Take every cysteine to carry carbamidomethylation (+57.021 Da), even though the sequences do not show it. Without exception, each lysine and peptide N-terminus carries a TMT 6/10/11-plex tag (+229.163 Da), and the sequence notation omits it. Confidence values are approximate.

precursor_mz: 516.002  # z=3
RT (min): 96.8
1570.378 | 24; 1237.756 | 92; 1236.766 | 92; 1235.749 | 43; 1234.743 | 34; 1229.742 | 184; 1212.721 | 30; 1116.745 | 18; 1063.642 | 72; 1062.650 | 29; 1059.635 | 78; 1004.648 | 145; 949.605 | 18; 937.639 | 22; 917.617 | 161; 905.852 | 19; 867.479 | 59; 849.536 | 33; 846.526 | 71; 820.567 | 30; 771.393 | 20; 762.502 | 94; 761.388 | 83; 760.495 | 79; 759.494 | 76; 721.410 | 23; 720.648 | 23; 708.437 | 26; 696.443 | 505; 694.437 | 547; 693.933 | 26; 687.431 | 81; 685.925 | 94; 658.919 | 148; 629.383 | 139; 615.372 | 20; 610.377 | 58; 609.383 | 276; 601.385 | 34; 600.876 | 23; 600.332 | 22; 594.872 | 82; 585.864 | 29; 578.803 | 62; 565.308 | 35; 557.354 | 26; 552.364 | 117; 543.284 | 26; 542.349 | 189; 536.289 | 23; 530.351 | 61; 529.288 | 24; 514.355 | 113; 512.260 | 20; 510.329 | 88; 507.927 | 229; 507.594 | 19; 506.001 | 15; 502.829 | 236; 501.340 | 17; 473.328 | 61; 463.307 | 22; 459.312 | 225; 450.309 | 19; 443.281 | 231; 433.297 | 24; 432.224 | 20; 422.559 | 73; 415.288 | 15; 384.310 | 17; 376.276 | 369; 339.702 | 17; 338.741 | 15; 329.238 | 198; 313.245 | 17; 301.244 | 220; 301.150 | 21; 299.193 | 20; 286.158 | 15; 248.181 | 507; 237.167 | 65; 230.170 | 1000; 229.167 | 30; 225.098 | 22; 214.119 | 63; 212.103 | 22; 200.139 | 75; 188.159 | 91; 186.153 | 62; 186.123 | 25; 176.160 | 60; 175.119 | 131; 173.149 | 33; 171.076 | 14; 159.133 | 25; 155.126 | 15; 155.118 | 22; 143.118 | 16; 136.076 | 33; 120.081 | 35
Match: VNVSPSKK
Estimated confidence: very strong
Mods: only the fixed ones | Formula: C61[13C]12H127N14[15N]3O18 | Bond coverage: 6 of 7 | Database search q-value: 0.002 | Protein: HLA class II histocompatibility antigen, DP beta 1 chain (HLA-DPB1, P04440) | Position in protein: 126-133 | Species: Homo sapiens | Order not fixed by the main ion series: S6-K7
Matched peaks: 230.170 = cleaved tag; 301.150 = NVS internal; 301.244 = a1; 329.238 = b1; 376.276 = y1; 415.288 = a2; 443.281 = b2; 450.309 = y4-H2O 2+; 459.312 = y4 2+; 502.829 = y5 2+; 510.329 = prec-NH3 3+; 514.355 = a3; 542.349 = b3; 552.364 = y6 2+; 585.864 = b7 2+; 600.876 = y7-NH3 2+; 601.385 = a4; 609.383 = y7 2+; 629.383 = b4; 820.567 = y3; 917.617 = y4; 1004.648 = y5

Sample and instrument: Source organism: Homo sapiens. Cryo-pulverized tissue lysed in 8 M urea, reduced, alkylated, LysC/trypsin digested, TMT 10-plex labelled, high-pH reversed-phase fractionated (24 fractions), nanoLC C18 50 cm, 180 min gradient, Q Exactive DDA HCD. Conditions of this sample: material: lung tissue; clinical group: never-smoker lung adenocarcinoma without EGFR or ALK alteration; extract: tryptic peptides, high-pH reversed-phase fraction, global proteome; fraction: 23. Protein digestion was performed with trypsin. The fragmentation method was HCD, and the measurements were made on Q Exactive.